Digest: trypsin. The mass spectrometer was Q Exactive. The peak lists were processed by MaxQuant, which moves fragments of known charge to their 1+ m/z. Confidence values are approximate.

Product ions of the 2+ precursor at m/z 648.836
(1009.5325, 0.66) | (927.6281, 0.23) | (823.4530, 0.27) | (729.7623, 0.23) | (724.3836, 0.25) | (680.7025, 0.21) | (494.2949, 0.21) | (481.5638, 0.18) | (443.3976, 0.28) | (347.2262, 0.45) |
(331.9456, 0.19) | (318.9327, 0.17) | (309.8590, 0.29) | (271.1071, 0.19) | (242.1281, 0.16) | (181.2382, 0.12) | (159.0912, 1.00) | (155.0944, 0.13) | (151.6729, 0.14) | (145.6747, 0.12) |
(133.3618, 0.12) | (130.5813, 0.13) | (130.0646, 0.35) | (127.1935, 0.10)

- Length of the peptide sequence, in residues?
  10 residues.

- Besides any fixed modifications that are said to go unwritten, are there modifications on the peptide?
  No reportable modification.

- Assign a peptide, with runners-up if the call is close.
  WTWVETFISK
Posterior probability: 99%

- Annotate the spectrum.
  347.2262 [y3]; 494.2949 [y4]; 724.3836 [y6]; 823.4530 [y7]; 1009.5325 [y8]; 159.0912 [Imm-W]

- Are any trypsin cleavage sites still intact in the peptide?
  No missed cleavages.